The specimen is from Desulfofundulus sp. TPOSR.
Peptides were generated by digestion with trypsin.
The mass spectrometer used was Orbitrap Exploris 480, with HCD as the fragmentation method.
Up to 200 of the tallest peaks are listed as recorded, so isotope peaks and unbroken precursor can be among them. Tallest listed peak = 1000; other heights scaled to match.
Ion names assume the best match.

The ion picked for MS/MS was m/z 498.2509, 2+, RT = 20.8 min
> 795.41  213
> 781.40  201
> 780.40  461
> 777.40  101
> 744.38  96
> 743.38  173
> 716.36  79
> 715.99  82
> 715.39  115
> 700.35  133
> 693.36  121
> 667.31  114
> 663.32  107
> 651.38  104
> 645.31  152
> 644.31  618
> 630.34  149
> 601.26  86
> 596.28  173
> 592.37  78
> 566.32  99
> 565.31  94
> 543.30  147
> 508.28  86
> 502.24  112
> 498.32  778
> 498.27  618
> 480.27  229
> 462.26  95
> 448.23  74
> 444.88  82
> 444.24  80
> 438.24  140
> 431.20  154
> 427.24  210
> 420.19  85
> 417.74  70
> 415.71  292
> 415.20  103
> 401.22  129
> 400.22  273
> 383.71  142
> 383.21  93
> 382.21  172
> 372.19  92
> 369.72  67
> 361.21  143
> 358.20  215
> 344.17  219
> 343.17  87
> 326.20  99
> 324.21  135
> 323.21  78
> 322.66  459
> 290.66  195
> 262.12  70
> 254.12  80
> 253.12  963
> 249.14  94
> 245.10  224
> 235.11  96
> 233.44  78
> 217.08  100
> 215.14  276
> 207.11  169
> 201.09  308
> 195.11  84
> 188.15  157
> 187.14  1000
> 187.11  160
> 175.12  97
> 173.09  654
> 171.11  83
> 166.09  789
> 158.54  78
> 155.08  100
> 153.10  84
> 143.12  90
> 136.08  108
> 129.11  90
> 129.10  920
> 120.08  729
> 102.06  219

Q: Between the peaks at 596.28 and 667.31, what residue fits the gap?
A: Here the gap is 71.03, a match for alanine (A) with its residue mass of 71.04.

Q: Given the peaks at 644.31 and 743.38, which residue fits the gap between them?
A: That is a gap of 99.07, so it matches valine (V) (residue mass 99.07).

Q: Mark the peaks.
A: 166.09 [y1 +F], 253.12 [y2 +S], 596.28 [y5 +PM[+15.9949]V], 667.31 [y6 +A], 795.41 [y7 +K], 201.09 [b2 +AE], 400.22 [b4 +KA], 249.14 [b5²⁺ +P], 644.31 [b6 +M[+15.9949]], 322.66 [b6²⁺], 743.38 [b7 +V], 372.19 [b7²⁺], 415.71 [b8²⁺ +S], 235.11 [y2-H2O], 777.40 [y7-H2O], 382.21 [b4-H2O], 173.09 [a2], 187.11 [internal VS], 245.10 [internal PM[+15.9949]], 344.17 [internal PM[+15.9949]V], 415.20 [internal APM[+15.9949]V], 431.20 [internal PM[+15.9949]VS], 102.06 [imm E], 120.08 [imm F], 254.12 [y2+i], 401.22 [b4+i], 645.31 [b6+i], 744.38 [b7+i]

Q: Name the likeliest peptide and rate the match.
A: AEKAPM[+15.9949]VSF (0.99)